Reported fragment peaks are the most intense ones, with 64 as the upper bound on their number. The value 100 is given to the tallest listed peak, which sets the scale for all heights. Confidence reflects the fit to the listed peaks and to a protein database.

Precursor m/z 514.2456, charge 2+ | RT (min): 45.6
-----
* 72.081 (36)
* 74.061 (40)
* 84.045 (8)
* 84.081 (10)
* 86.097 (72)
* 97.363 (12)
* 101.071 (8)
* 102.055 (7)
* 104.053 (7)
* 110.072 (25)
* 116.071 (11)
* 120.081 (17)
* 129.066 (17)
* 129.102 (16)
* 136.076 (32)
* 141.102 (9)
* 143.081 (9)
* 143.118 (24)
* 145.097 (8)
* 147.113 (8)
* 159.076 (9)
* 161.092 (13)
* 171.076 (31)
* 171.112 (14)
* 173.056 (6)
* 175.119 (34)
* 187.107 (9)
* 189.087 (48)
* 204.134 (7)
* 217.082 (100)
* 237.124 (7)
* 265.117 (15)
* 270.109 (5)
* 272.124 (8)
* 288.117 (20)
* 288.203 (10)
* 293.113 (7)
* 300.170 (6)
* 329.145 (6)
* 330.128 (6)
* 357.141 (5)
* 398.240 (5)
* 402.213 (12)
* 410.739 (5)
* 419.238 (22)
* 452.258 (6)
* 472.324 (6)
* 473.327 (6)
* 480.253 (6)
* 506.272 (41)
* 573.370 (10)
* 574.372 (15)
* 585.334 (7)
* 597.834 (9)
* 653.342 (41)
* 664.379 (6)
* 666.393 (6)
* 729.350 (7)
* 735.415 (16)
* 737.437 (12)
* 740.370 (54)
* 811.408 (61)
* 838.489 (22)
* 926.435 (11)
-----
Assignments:
ion	m/z
y1	175.119
y3	419.238
y4	506.272
y5	653.342
y6	740.370
y7	811.408
y8	926.435
b2	217.082
b3	288.117
y3-17	402.213
b3-18	270.109
b4-18	357.141
a1	74.061
a2	189.087
int AS	159.076
imm. F	120.081
Candidate: TDASFSPFR, probability 0.99
PTMs: none
Calculated mass: 1026.4771 Da
Error: -0.4 ppm
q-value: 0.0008
Species: Paracoccus denitrificans
Precursor neutral mass: 1026.477 Da
Order not fixed by the main ion series: P7-F8

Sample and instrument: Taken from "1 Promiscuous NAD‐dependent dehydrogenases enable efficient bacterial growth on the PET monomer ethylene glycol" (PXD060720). Species of origin: Paracoccus denitrificans SD1. The sample: material: cells. Proteins were digested with trypsin. Mass spectrometer: Orbitrap Exploris 480. Fragmentation method: HCD.